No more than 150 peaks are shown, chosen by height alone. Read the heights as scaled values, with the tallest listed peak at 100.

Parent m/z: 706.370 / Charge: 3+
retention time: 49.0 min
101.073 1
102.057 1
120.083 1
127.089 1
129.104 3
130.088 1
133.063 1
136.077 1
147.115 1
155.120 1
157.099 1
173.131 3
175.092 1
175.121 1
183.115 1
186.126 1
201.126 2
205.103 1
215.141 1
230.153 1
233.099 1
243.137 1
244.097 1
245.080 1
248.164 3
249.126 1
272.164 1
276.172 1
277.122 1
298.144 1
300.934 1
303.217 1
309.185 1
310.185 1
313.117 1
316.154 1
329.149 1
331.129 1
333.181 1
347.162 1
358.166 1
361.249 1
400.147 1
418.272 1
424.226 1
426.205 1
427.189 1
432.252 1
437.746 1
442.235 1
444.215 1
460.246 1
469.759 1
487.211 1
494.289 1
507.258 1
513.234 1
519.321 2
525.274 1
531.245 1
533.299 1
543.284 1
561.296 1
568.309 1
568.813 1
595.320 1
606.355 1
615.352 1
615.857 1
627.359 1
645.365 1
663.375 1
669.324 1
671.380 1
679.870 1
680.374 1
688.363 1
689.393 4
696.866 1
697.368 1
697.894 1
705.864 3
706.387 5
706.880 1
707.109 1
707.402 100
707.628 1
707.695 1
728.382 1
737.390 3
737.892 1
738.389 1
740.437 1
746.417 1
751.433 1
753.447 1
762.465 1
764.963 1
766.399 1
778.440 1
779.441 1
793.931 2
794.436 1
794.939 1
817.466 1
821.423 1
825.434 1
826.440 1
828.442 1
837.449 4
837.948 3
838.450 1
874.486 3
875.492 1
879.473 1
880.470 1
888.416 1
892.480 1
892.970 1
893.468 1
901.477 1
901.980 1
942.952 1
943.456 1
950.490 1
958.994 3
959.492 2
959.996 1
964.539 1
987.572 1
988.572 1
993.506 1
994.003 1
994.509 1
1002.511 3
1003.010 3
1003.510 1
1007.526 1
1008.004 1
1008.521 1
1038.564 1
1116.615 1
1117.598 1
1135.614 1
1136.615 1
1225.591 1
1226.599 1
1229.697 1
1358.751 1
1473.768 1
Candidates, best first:
* LSDQSIDELEIGASNRLEK: firm, 99%
Elemental formula: C88H149N25O35
Calculated mass: 2116.0648 Da
Intensity explained: 26%
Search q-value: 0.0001
Protein's organism: Carnobacterium maltaromaticum
Measured neutral mass: 2116.088 Da
What each peak is:
- y(1), 147.115
- y(7), 817.466
- y(8), 874.486
- y(8)^2, 437.746
- y(9), 987.572
- y(9)^2, 494.289
- y(10), 1116.615
- y(11), 1229.697
- y(11)^2, 615.352
- y(12), 1358.751
- y(12)^2, 679.870
- y(13), 1473.768
- y(13)^2, 737.390
- y(14)^2, 793.931
- y(15)^2, 837.449
- y(16)^2, 901.477
- y(17)^2, 958.994
- y(18)^2, 1002.511
- b(2), 201.126
- b(3), 316.154
- b(4), 444.215
- b(5), 531.245
- y(1)-H2O, 129.104
- y(1)-NH3, 130.088
- y(13)-H2O^2, 728.382
- y(15)-H2O^2, 828.442
- y(16)-H2O^2, 892.480
- y(16)-NH3^2, 892.970
- y(18)-H2O^2, 993.506
- y(18)-NH3^2, 994.003
- b(2)-H2O, 183.115
- b(3)-H2O, 298.144
- b(4)-H2O, 426.205
- b(4)-NH3, 427.189
- b(5)-H2O, 513.234
- a(2), 173.131
- int SDQ-H2O, 313.117
- int SDQ, 331.129
- int IDE, 358.166
- int DELE, 487.211
- imm Q, 101.073
- imm E, 102.057
- y(11)^2 isotope, 615.857
- y(12)^2 isotope, 680.374
- y(13)^2 isotope, 737.892
- y(13)^2 2nd isotope, 738.389
- y(14)^2 isotope, 794.436
- y(14)^2 2nd isotope, 794.939
- y(15)^2 isotope, 837.948
- y(15)^2 2nd isotope, 838.450
- y(8) isotope, 875.492
- y(16)-NH3^2 isotope, 893.468
- y(16)^2 isotope, 901.980
- y(17)^2 isotope, 959.492
- y(17)^2 2nd isotope, 959.996
- y(9) isotope, 988.572
- y(18)-NH3^2 isotope, 994.509
- y(18)^2 isotope, 1003.010
- y(18)^2 2nd isotope, 1003.510

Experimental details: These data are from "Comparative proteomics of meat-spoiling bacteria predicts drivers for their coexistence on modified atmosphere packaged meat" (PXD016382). Sample details: material: bacterial cells; medium: meat simulation medium; time: exponential growth phase. The digest was prepared with trypsin. Peptides were fragmented with HCD and the spectra were recorded on Q Exactive HF-X.